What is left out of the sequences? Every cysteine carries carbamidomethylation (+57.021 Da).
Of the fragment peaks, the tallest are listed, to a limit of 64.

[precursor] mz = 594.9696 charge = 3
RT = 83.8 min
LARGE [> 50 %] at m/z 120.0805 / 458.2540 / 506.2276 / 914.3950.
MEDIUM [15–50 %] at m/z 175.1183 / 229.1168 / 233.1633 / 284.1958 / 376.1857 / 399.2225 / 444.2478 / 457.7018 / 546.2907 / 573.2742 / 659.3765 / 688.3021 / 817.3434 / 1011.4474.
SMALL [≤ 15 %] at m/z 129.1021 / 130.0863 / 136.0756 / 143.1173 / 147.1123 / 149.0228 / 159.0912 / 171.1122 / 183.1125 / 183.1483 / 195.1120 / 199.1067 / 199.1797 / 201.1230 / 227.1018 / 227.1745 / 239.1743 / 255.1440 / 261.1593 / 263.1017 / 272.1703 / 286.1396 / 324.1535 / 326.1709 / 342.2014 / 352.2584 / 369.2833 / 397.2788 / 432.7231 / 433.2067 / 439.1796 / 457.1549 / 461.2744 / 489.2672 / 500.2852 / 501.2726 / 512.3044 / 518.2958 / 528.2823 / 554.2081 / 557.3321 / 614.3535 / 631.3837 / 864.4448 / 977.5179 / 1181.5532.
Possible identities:
1. IFDLIGLPPEDDWPR (0.99)
Formula: C84H123N19O24
Monoisotopic mass: 1781.8988 Da
Explained intensity: 78%
Protein: Cyclin-dependent kinase 4 (Cdk4, P30285)
Measured neutral mass: 1781.887 Da
Order taken from the database: I1-F2
Fragment annotation: Imm-F (120.0805), IG-CO internal (143.1173), Imm-W (159.0912), IG internal (171.1122), y1 (175.1183), PP internal (195.1120), PE-CO internal (199.1067), LI-CO internal (199.1797), DL-CO internal (201.1230), PE internal (227.1018), LI internal (227.1745), DL internal (229.1168), a2 (233.1633), y2-NH3 (255.1440), b2 (261.1593), FD internal (263.1017), y2 (272.1703), LIG internal (284.1958), PPE internal (324.1535), DLI internal (342.2014), b3 (376.1857), LIGL internal (397.2788), DLIG internal (399.2225), PPED internal (439.1796), PEDD internal (457.1549), y7²⁺ (457.7018), y3 (458.2540), a4 (461.2744), b4 (489.2672), y8²⁺ (506.2276), PPEDD internal (554.2081), y4 (573.2742), b6 (659.3765), y5 (688.3021), y6 (817.3434), y7 (914.3950), y8 (1011.4474), y10 (1181.5532)

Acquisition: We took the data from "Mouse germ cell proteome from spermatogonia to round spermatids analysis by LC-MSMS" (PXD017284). The sample comes from Mus musculus. Conditions of this sample: material: male germ cells; fraction: fraction 2. Enzyme: trypsin. Measured on Q Exactive HF (HCD).